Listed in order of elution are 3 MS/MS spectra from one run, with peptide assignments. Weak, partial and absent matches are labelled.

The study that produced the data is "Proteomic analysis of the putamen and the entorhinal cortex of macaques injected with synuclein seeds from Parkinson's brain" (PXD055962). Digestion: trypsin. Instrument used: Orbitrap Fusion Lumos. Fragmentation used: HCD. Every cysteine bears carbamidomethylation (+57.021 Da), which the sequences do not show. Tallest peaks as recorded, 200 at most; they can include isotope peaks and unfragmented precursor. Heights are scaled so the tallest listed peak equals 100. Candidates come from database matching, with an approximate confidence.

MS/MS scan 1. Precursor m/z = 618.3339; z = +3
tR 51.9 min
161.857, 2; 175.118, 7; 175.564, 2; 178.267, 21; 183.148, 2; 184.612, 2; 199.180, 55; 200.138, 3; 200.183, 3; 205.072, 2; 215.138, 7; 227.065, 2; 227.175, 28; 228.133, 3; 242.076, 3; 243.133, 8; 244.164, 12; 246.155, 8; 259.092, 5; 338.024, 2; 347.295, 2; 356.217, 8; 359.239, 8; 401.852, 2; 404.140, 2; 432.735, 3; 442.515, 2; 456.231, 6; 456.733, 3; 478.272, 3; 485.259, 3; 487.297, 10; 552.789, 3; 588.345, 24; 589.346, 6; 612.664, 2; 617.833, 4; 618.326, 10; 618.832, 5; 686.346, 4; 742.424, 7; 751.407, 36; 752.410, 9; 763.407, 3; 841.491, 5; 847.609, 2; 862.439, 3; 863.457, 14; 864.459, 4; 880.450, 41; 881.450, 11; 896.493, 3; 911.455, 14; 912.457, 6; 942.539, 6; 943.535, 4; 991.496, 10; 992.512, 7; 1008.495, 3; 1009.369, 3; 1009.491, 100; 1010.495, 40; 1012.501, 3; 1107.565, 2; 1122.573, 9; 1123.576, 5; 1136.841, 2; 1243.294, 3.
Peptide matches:
* FLREPVVTPQDLEGPR [90%]
Molecular formula: C83H133N23O25; Bond coverage: 5 of 15; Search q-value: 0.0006; Measured neutral mass: 1851.980 Da
Peak assignments: [(175.118, "y1 +R"), (686.346, "y6"), (911.455, "y8 +PQ"), (456.231, "y8++"), (1012.501, "y9 +T"), (742.424, "b6"), (841.491, "b7 +V"), (942.539, "b8 +T"), (612.664, "prec-NH3+++"), (456.733, "y8++ M+1"), (912.457, "y8 M+1"), (943.535, "b8 M+1")]

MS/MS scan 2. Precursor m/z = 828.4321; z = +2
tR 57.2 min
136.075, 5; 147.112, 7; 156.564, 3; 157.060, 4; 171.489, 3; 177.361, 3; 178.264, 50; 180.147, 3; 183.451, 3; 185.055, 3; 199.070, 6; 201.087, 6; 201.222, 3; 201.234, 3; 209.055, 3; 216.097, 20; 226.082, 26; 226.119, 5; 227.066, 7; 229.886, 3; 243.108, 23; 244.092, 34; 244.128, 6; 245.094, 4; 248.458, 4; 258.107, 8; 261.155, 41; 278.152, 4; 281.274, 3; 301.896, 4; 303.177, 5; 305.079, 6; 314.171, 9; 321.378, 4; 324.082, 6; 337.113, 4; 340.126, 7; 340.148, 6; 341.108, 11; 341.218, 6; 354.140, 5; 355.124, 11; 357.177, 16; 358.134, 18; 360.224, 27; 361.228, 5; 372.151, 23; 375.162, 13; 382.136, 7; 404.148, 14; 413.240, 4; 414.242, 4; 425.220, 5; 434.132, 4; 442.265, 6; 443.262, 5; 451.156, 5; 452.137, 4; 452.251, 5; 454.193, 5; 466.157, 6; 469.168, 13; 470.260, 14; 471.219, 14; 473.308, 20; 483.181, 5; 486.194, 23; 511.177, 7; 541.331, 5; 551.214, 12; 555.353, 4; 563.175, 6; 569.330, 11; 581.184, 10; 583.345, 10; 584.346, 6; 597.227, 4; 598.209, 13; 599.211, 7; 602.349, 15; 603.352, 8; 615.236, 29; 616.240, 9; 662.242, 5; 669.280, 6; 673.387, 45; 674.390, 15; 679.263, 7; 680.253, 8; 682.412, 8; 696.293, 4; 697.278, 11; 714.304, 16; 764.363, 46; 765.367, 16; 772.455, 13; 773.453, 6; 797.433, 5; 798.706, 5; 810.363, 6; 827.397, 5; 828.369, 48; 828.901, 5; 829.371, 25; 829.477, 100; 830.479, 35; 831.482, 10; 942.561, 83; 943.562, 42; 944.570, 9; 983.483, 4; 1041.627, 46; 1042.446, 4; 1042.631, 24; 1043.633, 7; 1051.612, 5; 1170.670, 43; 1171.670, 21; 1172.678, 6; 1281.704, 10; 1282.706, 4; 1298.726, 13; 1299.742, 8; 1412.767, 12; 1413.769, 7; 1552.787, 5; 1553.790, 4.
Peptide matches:
* NENQEVIGVAELVNK [99%]
Molecular formula: C70H118N20O26; Bond coverage: 12 of 14; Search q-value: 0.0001; Measured neutral mass: 1654.850 Da
Peak assignments: [(147.112, "y1 +K"), (261.155, "y2 +N"), (360.224, "y3 +V"), (473.308, "y4 +L"), (602.349, "y5 +E"), (673.387, "y6 +A"), (772.455, "y7 +V"), (942.561, "y9 +IG"), (1041.627, "y10 +V"), (1170.670, "y11 +E"), (1298.726, "y12 +Q"), (1412.767, "y13 +N"), (244.092, "b2 +NE"), (358.134, "b3 +N"), (486.194, "b4 +Q"), (615.236, "b5 +E"), (714.304, "b6 +V"), (983.483, "b9 +IGV"), (244.128, "y2-NH3"), (1281.704, "y12-NH3"), (226.082, "b2-H2O"), (227.066, "b2-NH3"), (340.126, "b3-H2O"), (341.108, "b3-NH3"), (469.168, "b4-NH3"), (597.227, "b5-H2O"), (598.209, "b5-NH3"), (696.293, "b6-H2O"), (697.278, "b6-NH3"), (810.363, "b7-NH3"), (216.097, "a2"), (201.087, "internal AE"), (243.108, "internal NQ"), (258.107, "internal QE"), (314.171, "internal AEL"), (341.218, "internal IGVA"), (354.140, "internal ENQ-H2O"), (357.177, "internal QEV"), (372.151, "internal ENQ"), (413.240, "internal VAEL"), (470.260, "internal QEVI"), (471.219, "internal NQEV"), (245.094, "b2 M+1"), (361.228, "y3 M+1"), (599.211, "b5-NH3 M+1"), (603.352, "y5 M+1"), (616.240, "b5 M+1"), (674.390, "y6 M+1"), (773.453, "y7 M+1"), (943.562, "y9 M+1"), (944.570, "y9 M+2"), (1042.631, "y10 M+1"), (1043.633, "y10 M+2"), (1171.670, "y11 M+1"), (1172.678, "y11 M+2"), (1282.706, "y12-NH3 M+1"), (1413.769, "y13 M+1")]

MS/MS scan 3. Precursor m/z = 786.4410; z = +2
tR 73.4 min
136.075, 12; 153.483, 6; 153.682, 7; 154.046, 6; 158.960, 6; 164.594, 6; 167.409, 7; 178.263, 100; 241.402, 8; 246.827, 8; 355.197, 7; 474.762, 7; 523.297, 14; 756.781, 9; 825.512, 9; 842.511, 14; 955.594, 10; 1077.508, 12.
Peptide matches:
* YAPDGILGLQLINGK [60%]
Measured neutral mass: 1570.867 Da
Peak assignments: [(842.511, "y8"), (955.594, "y9 +L"), (136.075, "imm Y")]